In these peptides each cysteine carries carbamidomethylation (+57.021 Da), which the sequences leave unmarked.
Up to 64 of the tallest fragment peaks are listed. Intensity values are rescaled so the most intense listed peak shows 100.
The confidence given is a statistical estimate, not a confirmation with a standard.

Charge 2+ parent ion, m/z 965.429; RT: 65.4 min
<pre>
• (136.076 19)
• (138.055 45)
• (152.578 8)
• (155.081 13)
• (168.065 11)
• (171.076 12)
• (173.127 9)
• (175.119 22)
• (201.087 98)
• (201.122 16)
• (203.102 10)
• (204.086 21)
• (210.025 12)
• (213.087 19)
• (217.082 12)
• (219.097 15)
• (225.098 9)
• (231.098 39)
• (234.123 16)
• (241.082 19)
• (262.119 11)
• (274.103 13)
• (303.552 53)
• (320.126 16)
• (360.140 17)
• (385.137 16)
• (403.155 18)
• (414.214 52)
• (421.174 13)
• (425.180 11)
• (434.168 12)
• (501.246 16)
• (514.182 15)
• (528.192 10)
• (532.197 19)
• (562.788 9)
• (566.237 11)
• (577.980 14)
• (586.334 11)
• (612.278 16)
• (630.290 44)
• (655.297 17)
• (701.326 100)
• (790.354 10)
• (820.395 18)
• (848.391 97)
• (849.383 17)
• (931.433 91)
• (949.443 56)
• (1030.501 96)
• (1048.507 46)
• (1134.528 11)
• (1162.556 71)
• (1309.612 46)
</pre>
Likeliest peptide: LYHSEAFTVNFGDTEEA
Chance of being right: 0.99
Modified residues: none
Chemical formula: C86H120N20O31
Calculated mass: 1928.8428 Da
Bonds covered: 10 of 16
Protein match: Alpha-1-antitrypsin (SERPINA1, P01009)
Residues the ladder does not order: L1-H3, G12-E15, E16-A17
Peak identities: 219.097 -> y(2) +EA, 414.214 -> b(3) +LYH, 501.246 -> b(4) +S, 630.290 -> b(5) +E, 701.326 -> b(6) +A, 848.391 -> b(7) +F, 949.443 -> b(8) +T, 1048.507 -> b(9) +V, 1162.556 -> b(10) +N, 1309.612 -> b(11) +F, 201.087 -> y(2)-H2O, 612.278 -> b(5)-H2O, 931.433 -> b(8)-H2O, 1030.501 -> b(9)-H2O, 820.395 -> a(7), 173.127 -> internal TV-CO, 201.122 -> internal TV, 203.102 -> internal TE-CO, 213.087 -> internal TE-H2O, 217.082 -> internal SE, 225.098 -> internal HS, 231.098 -> internal TE, 234.123 -> internal NF-CO, 262.119 -> internal NF, 274.103 -> internal GDT, 320.126 -> internal FGD, 360.140 -> internal TEE, 421.174 -> internal FGDT, 425.180 -> internal HSEA, 434.168 -> internal NFGD, 136.076 -> imm. Y

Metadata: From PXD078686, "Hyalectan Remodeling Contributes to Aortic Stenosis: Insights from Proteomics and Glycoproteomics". In terms of species, the sample is from Homo sapiens. Sample conditions: material: aortic valve leaflet; extract: 4 M guanidine hydrochloride extract (core matrisome), deglycosylated. The proteins had been digested by trypsin. The measurements used Q Exactive HF as the mass spectrometer and HCD for fragmentation.